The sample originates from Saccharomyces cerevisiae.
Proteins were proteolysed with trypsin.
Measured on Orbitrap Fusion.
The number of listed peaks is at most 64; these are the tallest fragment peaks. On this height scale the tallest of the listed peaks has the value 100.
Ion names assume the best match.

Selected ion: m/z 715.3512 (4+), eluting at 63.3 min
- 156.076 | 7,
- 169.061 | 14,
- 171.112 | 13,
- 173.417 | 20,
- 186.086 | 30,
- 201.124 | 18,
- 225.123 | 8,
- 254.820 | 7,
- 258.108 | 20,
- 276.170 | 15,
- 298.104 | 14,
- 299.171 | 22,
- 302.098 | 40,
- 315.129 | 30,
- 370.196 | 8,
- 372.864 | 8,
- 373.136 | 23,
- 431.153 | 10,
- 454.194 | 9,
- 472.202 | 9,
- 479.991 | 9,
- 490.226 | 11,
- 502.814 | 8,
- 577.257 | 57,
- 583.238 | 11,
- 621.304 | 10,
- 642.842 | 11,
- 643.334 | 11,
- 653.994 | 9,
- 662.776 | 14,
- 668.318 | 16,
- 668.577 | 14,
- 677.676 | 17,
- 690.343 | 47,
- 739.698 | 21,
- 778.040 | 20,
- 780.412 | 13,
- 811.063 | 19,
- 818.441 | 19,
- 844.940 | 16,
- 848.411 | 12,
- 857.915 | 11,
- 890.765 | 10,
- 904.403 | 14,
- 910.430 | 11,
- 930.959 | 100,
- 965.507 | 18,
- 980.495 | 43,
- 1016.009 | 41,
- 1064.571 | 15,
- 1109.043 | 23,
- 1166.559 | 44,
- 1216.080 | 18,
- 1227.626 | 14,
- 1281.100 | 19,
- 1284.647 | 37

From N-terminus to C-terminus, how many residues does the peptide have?
27 residues long.

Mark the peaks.
y17^2 = 930.959 | y6 = 577.257 | y7 = 690.343 | y22^2 = 1166.559 | y18^2 = 980.495 | y19^2 = 1016.009 | internal-DGE = 302.098 | y12 = 1284.647 | internal-GQE = 315.129 | internal-GQ = 186.086 | internal-DGEA = 373.136 | y21^2 = 1109.043 | b3 = 299.171 | y21^3 = 739.698 | y22^3 = 778.040 | internal-QE = 258.108 | y8 = 818.441 | y23^3 = 811.063 | y9 = 965.507 | internal-IS = 201.124 | y23^2 = 1216.080 | y19^3 = 677.676 | y15^2 = 844.940 | y10 = 1064.571 | internal-FK = 276.170 | y11 = 1227.626 | y14^2 = 780.412 | b2 = 171.112 | y5 = 490.226 | internal-QEVD = 472.202 | y18^3 = 653.994

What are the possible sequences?
1) IGQEVDGEAVGDEFKGYVFKISGGNDK (prob. 99%)